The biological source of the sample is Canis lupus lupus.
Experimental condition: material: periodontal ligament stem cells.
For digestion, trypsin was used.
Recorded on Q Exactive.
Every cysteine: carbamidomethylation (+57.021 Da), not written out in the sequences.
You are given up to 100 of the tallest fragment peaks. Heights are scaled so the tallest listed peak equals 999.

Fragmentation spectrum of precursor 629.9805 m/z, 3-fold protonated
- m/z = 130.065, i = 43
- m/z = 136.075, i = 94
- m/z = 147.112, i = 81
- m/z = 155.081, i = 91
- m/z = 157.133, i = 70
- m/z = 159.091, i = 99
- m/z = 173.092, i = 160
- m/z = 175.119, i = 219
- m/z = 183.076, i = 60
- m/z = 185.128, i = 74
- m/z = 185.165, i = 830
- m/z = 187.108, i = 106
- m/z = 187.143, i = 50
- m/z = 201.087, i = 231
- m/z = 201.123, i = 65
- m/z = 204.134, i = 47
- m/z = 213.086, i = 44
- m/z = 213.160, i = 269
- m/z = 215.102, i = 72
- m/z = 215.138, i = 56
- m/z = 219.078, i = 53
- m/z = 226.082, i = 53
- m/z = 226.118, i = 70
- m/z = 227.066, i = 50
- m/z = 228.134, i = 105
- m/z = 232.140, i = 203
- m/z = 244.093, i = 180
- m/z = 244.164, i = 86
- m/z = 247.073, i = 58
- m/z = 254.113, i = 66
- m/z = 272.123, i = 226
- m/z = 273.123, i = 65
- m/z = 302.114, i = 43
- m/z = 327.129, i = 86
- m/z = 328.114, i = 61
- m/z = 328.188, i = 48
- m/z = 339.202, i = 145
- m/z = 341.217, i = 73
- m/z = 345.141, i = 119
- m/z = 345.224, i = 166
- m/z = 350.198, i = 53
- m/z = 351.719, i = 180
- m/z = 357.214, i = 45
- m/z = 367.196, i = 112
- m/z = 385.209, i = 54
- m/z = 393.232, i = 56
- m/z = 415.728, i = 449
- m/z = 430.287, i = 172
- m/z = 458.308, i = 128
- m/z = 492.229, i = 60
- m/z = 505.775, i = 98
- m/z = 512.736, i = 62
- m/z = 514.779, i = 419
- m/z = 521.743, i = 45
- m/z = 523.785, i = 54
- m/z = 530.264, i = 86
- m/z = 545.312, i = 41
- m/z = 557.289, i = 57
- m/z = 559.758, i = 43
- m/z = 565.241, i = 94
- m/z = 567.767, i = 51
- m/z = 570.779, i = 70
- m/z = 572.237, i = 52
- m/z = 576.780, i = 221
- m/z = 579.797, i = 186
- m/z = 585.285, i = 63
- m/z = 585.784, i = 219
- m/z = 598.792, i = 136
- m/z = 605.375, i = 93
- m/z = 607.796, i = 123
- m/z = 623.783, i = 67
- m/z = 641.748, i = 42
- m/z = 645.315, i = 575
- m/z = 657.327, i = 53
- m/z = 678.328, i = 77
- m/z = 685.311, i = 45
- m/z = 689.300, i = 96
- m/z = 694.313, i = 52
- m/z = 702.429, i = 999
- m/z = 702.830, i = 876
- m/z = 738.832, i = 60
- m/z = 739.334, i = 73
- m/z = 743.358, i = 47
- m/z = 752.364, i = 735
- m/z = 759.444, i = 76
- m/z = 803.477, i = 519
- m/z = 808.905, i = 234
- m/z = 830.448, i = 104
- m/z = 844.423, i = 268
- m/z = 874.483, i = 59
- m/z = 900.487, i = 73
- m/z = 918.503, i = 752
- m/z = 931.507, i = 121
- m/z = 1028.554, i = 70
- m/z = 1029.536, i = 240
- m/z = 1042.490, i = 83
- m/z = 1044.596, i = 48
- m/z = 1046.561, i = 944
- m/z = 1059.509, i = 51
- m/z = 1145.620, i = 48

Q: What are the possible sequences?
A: EAALVDMVNDGVEDVRR 99%

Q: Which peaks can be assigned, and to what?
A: a(2) at 173.092, y(1) at 175.119, b(2)-H2O at 183.076, b(2) at 201.087, b(3)-H2O at 254.113, b(3) at 272.123, int(LVD) at 328.188, a(4) at 357.214, b(4)-H2O at 367.196, b(4) at 385.209, y(7)++ at 415.728, y(3) at 430.287, y(9)++ at 530.264, y(4) at 545.312, y(10)++ at 579.797, y(11)++ at 645.315, y(5)-NH3 at 657.327, y(12)-NH3++ at 694.313, y(12)++ at 702.830, y(13)-H2O++ at 743.358, y(13)++ at 752.364, y(14)++ at 808.905, y(7) at 830.448, y(15)++ at 844.423, y(9)-NH3 at 1042.490, y(9) at 1059.509

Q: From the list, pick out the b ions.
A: b2, b3 and b4.

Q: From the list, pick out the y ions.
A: y1, y3, y4, y7, y9, y10, y11, y12, y13, y14 and y15.

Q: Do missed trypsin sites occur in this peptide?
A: The sequence shows 1: after R16.

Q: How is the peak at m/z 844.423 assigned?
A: The peak at m/z 844.423 comes from y(15)++, that is, the last 15 residues (ALVDMVNDGVEDVRR), charge 2+.